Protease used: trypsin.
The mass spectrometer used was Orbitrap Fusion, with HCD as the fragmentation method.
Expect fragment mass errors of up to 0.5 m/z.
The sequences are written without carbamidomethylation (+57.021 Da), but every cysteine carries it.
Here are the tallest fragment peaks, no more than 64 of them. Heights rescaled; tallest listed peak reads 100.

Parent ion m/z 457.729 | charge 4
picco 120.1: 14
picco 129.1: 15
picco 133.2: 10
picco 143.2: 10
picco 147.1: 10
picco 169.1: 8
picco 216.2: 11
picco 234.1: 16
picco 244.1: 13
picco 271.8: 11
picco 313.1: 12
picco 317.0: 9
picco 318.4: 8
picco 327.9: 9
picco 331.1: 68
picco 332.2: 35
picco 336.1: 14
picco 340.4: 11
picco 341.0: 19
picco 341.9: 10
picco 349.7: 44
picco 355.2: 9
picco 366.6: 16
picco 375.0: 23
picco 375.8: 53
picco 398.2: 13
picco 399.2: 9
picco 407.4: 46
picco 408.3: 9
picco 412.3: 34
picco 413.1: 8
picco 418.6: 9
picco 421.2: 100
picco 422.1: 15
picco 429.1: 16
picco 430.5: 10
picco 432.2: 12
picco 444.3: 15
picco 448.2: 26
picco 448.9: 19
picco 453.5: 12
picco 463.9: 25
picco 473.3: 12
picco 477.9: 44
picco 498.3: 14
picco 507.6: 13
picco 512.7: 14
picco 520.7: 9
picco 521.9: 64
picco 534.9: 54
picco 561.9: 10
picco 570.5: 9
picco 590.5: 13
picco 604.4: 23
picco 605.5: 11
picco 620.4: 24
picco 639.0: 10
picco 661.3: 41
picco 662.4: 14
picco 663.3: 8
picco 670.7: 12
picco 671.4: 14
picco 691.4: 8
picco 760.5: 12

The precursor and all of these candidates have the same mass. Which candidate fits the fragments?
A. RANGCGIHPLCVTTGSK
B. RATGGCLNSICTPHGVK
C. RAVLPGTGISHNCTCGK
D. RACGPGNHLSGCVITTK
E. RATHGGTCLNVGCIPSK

(E)
b and y ions matched to peaks: 5 for A, 2 for B, 4 for C, 4 for D and 12 for E.

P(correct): 99%
Annotation: 147.1 [y1]; 216.2 [y2-H2O]; 234.1 [y2]; 331.1 [y3]; 412.3 [b8-H2O++]; 421.2 [b8++]; 444.3 [y4]; 477.9 [b9++]; 534.9 [b10++]; 661.3 [y6]; 662.4 [y6 13C]; 760.5 [y7]